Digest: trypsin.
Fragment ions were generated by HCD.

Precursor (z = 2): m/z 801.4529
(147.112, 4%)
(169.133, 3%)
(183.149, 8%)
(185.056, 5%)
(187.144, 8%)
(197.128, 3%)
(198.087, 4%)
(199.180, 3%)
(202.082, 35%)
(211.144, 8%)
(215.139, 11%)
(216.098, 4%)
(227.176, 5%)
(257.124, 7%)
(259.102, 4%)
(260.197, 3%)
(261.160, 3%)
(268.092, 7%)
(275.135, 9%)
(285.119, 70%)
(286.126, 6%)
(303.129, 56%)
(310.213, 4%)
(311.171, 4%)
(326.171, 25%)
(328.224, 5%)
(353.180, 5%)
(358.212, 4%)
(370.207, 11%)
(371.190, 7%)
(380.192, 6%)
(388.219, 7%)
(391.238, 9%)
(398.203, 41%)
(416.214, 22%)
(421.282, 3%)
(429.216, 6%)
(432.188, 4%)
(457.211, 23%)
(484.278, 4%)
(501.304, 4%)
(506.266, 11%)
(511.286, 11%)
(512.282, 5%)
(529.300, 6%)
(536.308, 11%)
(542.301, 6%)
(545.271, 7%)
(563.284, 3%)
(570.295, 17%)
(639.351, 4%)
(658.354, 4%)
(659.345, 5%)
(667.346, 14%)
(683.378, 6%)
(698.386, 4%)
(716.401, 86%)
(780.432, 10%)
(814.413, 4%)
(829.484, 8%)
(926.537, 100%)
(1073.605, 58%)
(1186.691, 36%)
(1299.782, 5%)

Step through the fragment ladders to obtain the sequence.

Charge 2+ and m/z 801.4529 put the neutral mass of the precursor at 1600.891 Da.

Stepping through the y ions from the C-terminus, beginning from water plus a proton (19.018):
y1 147.112: +128.094 = K
y2 260.197: +113.085 = L/I
y3 391.238: +131.041 = M
y4 506.266: +115.028 = D
y6 716.401: +210.135 = possibly L/I + P (order not shown)
y7 829.484: +113.083 = L/I
y8 926.537: +97.053 = P
y9 1073.605: +147.068 = F
y10 1186.691: +113.086 = L/I
y11 1299.782: +113.091 = L/I
From the last y ion to the intact peptide (MH+): 302.12 = a gap, not read here

From the N-terminus, the b series, with one proton (1.007) as its origin:
b2 202.082: +201.075 = possibly N + S (order not shown)
b3 303.129: +101.047 = T
b4 416.214: +113.085 = L/I
b5 529.300: +113.086 = L/I

Putting the steps together: <201.075>TLLFPL<210.135>DMLK. This is not a full sequence. L is written for L/I.

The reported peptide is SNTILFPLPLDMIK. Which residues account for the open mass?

The gap of 201.075 is SN, calculated 201.075.
The gap of 210.135 is PL, calculated 210.137.
The peptide's calculated mass is 1600.890 Da.

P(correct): 0.99
What each peak is: {"147.112": "y1", "260.197": "y2", "391.238": "y3", "506.266": "y4", "716.401": "y6", "829.484": "y7", "926.537": "y8", "1073.605": "y9", "1186.691": "y10", "1299.782": "y11", "202.082": "b2", "303.129": "b3", "416.214": "b4", "529.300": "b5", "698.386": "y6-H2O", "185.056": "b2-NH3", "285.119": "b3-H2O", "398.203": "b4-H2O", "511.286": "b5-H2O", "658.354": "b6-H2O", "659.345": "b6-NH3", "275.135": "a3", "388.219": "a4", "501.304": "a5", "183.149": "internal PL-CO", "187.144": "internal TI-CO", "197.128": "internal TI-H2O", "198.087": "internal NT-H2O", "199.180": "internal IL-CO", "211.144": "internal PL", "215.139": "internal TI", "216.098": "internal NT", "227.176": "internal IL", "261.160": "internal LF", "310.213": "internal TIL-H2O", "326.171": "internal PLD", "328.224": "internal TIL", "358.212": "internal LFP", "421.282": "internal PLPL", "457.211": "internal PLDM", "536.308": "internal PLPLD", "570.295": "internal PLDMI", "667.346": "internal PLPLDM"}